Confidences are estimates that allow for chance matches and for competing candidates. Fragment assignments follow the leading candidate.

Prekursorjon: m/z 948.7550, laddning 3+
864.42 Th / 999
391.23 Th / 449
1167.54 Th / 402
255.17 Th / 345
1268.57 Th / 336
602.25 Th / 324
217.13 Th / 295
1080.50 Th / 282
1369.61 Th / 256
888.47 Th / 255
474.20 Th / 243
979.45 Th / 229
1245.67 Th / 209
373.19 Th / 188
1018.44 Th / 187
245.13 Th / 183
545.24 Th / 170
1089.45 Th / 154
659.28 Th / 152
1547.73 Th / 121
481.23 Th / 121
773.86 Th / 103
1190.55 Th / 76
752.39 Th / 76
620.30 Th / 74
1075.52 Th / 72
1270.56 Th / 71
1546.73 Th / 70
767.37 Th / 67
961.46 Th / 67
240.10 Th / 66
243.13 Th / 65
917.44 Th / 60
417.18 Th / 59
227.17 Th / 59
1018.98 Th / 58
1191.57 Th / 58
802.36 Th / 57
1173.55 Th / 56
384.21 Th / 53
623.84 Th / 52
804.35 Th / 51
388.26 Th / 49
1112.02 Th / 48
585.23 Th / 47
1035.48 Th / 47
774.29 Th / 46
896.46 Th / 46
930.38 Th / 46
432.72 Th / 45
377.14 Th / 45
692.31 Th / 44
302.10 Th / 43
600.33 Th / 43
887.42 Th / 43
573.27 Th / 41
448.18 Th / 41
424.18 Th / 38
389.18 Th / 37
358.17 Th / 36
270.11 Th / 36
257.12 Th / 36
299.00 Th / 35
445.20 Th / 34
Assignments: 391.23 -> y3 +PFK; 620.30 -> y6 +GGD; 767.37 -> y7 +F; 864.42 -> y8 +P; 432.72 -> y8++; 979.45 -> y9 +D; 1080.50 -> y10 +T; 1167.54 -> y11 +S; 1268.57 -> y12 +T; 1369.61 -> y13 +T; 1035.48 -> y19++; 270.11 -> b3 +GDP; 417.18 -> b4 +F; 545.24 -> b5 +Q; 659.28 -> b6 +N; 774.29 -> b7 +D; 1018.44 -> b9 +PF; 1089.45 -> b10 +A; 481.23 -> y9-H2O++; 389.18 -> a4; 217.13 -> internal PF-CO; 245.13 -> internal PF; 257.12 -> internal QQ; 358.17 -> internal QQT; 373.19 -> internal PFQ; 377.14 -> internal FGGD; 474.20 -> internal NDPF; 602.25 -> internal PFQND
Rank 1: GDPFQNDPFAEQQTTSTDPFGGDPFK at M+1
Probability: 90%
Modifications: none
Formula: C126H175N31O45
Intensity explained: 67%
Backbone bonds with an ion: 16 of 25
Measured neutral mass: 2843.243 Da (M+1 peak)

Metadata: The biological source of the sample is Homo sapiens. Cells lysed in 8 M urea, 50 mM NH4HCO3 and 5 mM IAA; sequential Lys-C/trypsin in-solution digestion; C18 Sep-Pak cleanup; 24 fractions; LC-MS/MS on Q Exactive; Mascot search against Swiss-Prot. The sample: run type: fraction series; strain: MHCC97H; material: cells; health: hepatocellular carcinoma; method: Q Exactive, data-dependent LC-MS/MS; fraction: fraction 3. Dissociation method: HCD.